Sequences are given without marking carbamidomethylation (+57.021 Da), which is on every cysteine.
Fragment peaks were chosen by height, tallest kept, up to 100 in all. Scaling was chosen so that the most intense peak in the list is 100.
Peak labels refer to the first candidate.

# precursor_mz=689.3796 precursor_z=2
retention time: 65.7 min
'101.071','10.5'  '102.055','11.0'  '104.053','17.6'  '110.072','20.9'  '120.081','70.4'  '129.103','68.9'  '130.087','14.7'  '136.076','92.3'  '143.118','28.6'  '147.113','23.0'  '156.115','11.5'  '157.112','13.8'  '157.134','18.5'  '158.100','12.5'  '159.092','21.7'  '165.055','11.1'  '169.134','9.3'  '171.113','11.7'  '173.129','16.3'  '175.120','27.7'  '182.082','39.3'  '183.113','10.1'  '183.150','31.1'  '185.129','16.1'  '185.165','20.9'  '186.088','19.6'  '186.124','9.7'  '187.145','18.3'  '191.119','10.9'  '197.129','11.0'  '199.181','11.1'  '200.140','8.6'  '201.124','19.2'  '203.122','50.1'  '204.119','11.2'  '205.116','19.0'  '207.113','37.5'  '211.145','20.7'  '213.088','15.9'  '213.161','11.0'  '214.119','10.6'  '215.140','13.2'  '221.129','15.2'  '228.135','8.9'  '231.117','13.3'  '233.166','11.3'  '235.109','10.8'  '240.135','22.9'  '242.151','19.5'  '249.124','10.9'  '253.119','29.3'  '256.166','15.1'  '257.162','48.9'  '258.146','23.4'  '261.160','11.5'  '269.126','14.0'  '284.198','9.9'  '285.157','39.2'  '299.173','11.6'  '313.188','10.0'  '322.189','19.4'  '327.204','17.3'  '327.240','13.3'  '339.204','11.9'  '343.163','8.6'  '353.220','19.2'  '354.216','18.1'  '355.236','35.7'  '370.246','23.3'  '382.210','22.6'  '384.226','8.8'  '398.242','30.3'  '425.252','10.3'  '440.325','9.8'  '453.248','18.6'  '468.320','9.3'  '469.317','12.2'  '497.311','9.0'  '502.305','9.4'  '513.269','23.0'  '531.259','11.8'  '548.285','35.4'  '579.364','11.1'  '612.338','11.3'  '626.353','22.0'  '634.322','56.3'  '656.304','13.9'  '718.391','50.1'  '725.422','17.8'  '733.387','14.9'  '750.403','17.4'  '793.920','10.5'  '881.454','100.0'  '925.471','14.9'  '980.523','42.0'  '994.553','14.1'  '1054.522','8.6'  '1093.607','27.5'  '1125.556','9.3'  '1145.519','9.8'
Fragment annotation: 881.454 y7+; 136.076 immonium Y; 120.081 immonium F; 718.391 y6+; 257.162 a4+; 980.523 y8+; 285.157 b4+; 548.285 y4+; 398.242 b5+; 175.120 y1+; 1093.607 y9+; 370.246 a5+; 186.088 b3+; 322.189 y2+; 327.204 int. GGVL; 469.317 a6+; 531.259 y4-NH3+; 102.055 immonium E; 214.119 int. GGV; 101.071 a2+; 497.311 b6+
Candidates:
#1 AGGVLVYGIPEFR | 99%
Modified residues: none; Precursor error: -0.4 ppm; Matched intensity: 34%; Bond coverage: 8 of 12; Precursor neutral mass: 1376.745 Da

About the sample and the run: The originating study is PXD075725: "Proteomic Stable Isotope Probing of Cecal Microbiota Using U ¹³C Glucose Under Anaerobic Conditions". Digestion enzyme: trypsin. Acquired on Orbitrap Fusion Lumos with HCD.